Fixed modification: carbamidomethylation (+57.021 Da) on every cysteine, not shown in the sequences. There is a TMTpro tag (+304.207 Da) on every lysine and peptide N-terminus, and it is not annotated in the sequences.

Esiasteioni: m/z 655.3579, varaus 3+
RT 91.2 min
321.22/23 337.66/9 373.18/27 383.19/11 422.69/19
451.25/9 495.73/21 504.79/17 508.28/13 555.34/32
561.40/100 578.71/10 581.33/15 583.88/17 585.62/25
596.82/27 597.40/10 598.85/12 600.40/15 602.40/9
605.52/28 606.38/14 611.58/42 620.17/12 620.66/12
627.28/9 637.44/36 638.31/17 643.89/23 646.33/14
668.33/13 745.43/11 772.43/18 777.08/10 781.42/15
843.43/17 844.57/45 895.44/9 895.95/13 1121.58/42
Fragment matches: y6 600.40, y8 772.43, y9 843.43, y9^2 422.69, b7 1121.58, b7^2 561.40, b8^2 596.82, b15^2 895.95
Call: AMTWTLLADGPAGTVR [good]
Modifications: only the fixed ones | Molecular formula: C81[13C]7H143N21[15N]2O25S | Theoretical neutral mass: 1963.0522 Da | Precursor mass error: -0.2 ppm | Protein: Flagellar hook-length control protein FliK (KY5_7610, A0A291QM47) | Taxon: Streptomyces formicae | Observed mass: 1963.052 Da | Order taken from the database: A1-L7, D9-G10, P11-V15

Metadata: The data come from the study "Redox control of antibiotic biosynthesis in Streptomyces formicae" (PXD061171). Source species: Streptomyces formicae. Recorded for this sample: material: whole-cell biomass; medium: SFM agar; time: 5 days growth. Cleavage enzyme: trypsin. For these measurements the instrument was Orbitrap Eclipse and fragmentation was done by CID. MS2 resolution: low (0.5 m/z tolerance).